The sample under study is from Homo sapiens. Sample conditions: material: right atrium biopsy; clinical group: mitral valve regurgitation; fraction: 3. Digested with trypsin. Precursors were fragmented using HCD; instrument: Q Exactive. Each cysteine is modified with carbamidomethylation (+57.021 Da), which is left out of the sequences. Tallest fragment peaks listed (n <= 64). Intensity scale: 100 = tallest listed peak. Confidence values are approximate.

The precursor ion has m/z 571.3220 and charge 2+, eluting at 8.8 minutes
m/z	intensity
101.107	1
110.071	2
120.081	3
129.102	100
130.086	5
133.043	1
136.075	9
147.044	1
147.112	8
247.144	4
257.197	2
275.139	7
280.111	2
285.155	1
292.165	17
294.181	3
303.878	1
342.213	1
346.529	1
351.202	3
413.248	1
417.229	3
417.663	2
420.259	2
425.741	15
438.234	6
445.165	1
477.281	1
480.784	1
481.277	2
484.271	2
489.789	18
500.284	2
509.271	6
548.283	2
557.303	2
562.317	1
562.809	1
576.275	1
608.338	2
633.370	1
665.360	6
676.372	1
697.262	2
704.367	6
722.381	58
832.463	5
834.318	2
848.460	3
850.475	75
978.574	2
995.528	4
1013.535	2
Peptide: YKKGGVASGFK - secure, 99%
Mods: none
Theoretical neutral mass: 1140.6291 Da
Mass error: +0.3 ppm
Matched intensity: 92%
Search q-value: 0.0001
Precursor neutral mass: 1140.629 Da
Labelled peaks:
- K immonium, 101.11
- F immonium, 120.08
- y1-H2O, 129.10
- y1-NH3, 130.09
- Y immonium, 136.08
- y1, 147.11
- KK internal, 257.20
- b2-NH3, 275.14
- GGVA internal, 285.16
- b2, 292.17
- y2, 294.18
- KGGV internal, 342.21
- y3, 351.20
- y9-NH3++, 417.23
- b3, 420.26
- y9++, 425.74
- y4, 438.23
- b4, 477.28
- y10-H2O++, 480.78
- y10-NH3++, 481.28
- y10++, 489.79
- y5, 509.27
- precursor-H2O++, 562.32
- precursor-NH3++, 562.81
- y6, 608.34
- b6, 633.37
- y7, 665.36
- y8-H2O, 704.37
- y8, 722.38
- y9-H2O, 832.46
- b9, 848.46
- y9, 850.48
- y10, 978.57
- b10, 995.53